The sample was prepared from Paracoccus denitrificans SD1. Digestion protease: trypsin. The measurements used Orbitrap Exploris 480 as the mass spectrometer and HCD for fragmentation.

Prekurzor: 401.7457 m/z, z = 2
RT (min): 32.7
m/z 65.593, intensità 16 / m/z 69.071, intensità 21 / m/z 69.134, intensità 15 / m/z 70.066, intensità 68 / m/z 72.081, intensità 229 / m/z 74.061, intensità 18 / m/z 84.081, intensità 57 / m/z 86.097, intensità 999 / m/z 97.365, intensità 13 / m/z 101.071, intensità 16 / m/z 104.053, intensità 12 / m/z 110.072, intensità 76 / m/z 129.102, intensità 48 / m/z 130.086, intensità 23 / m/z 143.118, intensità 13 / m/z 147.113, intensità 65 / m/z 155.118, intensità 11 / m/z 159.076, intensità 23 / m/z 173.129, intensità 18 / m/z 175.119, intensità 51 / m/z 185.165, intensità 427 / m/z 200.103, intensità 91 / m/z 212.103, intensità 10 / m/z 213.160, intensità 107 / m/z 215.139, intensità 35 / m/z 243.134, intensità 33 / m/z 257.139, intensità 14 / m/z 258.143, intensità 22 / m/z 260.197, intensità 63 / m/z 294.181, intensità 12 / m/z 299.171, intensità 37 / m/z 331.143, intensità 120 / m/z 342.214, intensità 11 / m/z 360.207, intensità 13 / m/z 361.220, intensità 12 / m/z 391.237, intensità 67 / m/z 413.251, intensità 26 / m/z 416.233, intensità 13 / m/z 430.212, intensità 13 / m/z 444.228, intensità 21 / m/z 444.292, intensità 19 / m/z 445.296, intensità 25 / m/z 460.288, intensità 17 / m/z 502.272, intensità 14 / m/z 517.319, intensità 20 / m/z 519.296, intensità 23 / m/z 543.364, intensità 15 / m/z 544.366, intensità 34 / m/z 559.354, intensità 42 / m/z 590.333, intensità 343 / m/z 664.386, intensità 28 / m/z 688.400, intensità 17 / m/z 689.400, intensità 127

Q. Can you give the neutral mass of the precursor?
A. 801.477 Da, which is the difference m/z − 1.00728 multiplied by 2.

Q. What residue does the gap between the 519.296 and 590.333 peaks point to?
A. The gap comes to 71.037. The residue that fits is alanine (A), residue mass 71.037.

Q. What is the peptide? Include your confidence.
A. IVAQMLK 99%

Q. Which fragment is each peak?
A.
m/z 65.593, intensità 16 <none> / m/z 69.071, intensità 21 <none> / m/z 69.134, intensità 15 <none> / m/z 70.066, intensità 68 <none> / m/z 72.081, intensità 229 <imm. V> / m/z 74.061, intensità 18 <none> / m/z 84.081, intensità 57 <imm. K-NH3> / m/z 86.097, intensità 999 <imm. L/I> / m/z 97.365, intensità 13 <none> / m/z 101.071, intensità 16 <imm. Q> / m/z 104.053, intensità 12 <imm. M> / m/z 110.072, intensità 76 <none> / m/z 129.102, intensità 48 <y1-H2O> / m/z 130.086, intensità 23 <y1-NH3> / m/z 143.118, intensità 13 <none> / m/z 147.113, intensità 65 <y1> / m/z 155.118, intensità 11 <none> / m/z 159.076, intensità 23 <none> / m/z 173.129, intensità 18 <none> / m/z 175.119, intensità 51 <none> / m/z 185.165, intensità 427 <a2> / m/z 200.103, intensità 91 <internal AQ> / m/z 212.103, intensità 10 <none> / m/z 213.160, intensità 107 <b2> / m/z 215.139, intensità 35 <none> / m/z 243.134, intensità 33 <none> / m/z 257.139, intensità 14 <none> / m/z 258.143, intensità 22 <none> / m/z 260.197, intensità 63 <y2> / m/z 294.181, intensità 12 <none> / m/z 299.171, intensità 37 <internal VAQ> / m/z 331.143, intensità 120 <internal AQM> / m/z 342.214, intensità 11 <none> / m/z 360.207, intensità 13 <none> / m/z 361.220, intensità 12 <none> / m/z 391.237, intensità 67 <y3> / m/z 413.251, intensità 26 <none> / m/z 416.233, intensità 13 <none> / m/z 430.212, intensità 13 <internal VAQM> / m/z 444.228, intensità 21 <internal AQML> / m/z 444.292, intensità 19 <none> / m/z 445.296, intensità 25 <none> / m/z 460.288, intensità 17 <none> / m/z 502.272, intensità 14 <y4-NH3> / m/z 517.319, intensità 20 <none> / m/z 519.296, intensità 23 <y4> / m/z 543.364, intensità 15 <none> / m/z 544.366, intensità 34 <none> / m/z 559.354, intensità 42 <none> / m/z 590.333, intensità 343 <y5> / m/z 664.386, intensità 28 <none> / m/z 688.400, intensità 17 <none> / m/z 689.400, intensità 127 <y6>
Likely also present: LEVVSVR, charge 2, m/z 401.24; its peaks: y1 175.119, b2 243.134, y3 361.220, y4 460.288, y5 559.354, y6 688.400